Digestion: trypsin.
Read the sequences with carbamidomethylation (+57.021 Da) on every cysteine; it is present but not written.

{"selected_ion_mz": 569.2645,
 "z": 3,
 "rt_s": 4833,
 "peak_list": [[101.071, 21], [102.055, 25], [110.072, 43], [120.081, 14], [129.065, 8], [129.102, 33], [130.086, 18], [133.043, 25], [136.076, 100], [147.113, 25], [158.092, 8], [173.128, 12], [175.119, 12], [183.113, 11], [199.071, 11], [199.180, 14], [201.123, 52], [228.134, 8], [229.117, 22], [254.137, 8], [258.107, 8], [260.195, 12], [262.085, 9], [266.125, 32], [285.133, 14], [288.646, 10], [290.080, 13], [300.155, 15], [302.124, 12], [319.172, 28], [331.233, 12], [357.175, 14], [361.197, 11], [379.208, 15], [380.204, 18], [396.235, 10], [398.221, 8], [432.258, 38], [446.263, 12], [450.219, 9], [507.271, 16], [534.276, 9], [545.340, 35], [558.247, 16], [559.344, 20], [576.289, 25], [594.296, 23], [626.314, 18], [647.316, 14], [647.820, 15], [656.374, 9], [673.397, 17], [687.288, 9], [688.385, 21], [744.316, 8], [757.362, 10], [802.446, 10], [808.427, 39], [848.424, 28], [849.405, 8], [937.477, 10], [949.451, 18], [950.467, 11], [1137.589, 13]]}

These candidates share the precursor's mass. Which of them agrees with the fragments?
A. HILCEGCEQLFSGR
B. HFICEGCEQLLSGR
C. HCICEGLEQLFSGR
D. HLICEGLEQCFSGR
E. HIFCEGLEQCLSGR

B. Tally of matched b and y ions: 2 for A, 11 for B, 2 for C, 2 for D and 8 for E.

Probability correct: 99%
Labelled peaks: 101.07 [imm Q], 102.06 [imm E], 110.07 [imm H], 120.08 [imm F], 133.04 [imm C(cam)], 158.09 [y1-17], 175.12 [y1], 285.13 [b2], 319.17 [y3], 380.20 [b3-18], 398.22 [b3], 432.26 [y4], 545.34 [y5], 558.25 [b4], 656.37 [y6-17], 673.40 [y6], 687.29 [b5], 744.32 [b6], 802.45 [y7]